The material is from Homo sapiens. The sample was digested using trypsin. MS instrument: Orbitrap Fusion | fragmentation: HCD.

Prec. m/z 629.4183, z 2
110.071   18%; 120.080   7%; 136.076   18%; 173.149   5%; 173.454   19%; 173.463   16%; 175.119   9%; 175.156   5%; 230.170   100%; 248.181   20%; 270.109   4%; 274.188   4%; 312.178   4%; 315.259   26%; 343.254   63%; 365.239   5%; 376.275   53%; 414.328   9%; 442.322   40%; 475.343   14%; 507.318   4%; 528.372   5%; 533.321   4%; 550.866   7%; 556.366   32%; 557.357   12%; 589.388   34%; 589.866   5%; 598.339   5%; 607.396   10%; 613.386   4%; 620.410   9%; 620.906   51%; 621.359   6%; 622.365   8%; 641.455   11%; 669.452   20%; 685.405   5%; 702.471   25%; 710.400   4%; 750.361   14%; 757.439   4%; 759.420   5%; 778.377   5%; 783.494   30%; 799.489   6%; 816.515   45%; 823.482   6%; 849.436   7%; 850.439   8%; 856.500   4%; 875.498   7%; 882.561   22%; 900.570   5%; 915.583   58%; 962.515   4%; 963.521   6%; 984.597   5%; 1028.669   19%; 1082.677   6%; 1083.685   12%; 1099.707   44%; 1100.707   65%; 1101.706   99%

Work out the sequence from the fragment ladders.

Since the precursor at m/z 629.4183 has charge 2+, its neutral mass is 1256.822 Da.

From a start of water plus a proton (19.018), the y ions read from the C-terminal end:
y1 376.275: +357.257 = K(+229.16)
y2 475.343: +99.068 = V
y3 589.388: +114.045 = N
y4 702.471: +113.083 = L/I
y5 816.515: +114.044 = N
y6 915.583: +99.068 = V
Whole peptide (MH+) minus the last y ion: 342.25 = L/I with the terminal +229.16

b series, read from the N-terminus, beginning at a proton (1.007):
b1 343.254: +342.247 = L/I with the terminal +229.16
b2 442.322: +99.068 = V
b3 556.366: +114.044 = N
b4 669.452: +113.086 = L/I
b5 783.494: +114.042 = N
b6 882.561: +99.067 = V
Step from the final b ion to the whole peptide (MH+ - H2O): 357.26 = K(+229.16)

matched_peptide = (tmt)-LVNLNVK(tmt); calculated_mass = 1256.822 Da. Telling L from I takes more than these masses.

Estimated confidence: confident
Assigned peaks: tag ion 230.17, b1 343.25, y6 915.58, y1 376.28, precursor-NH3++ 620.91, y5 816.52, b2 442.32, y3 589.39, b3 556.37, b5 783.49, a1 315.26, y4 702.47, b6 882.56, b4 669.45, y2 475.34, a4 641.46, precursor-H2O++ 620.41, a2 414.33, y5-NH3 799.49, a3 528.37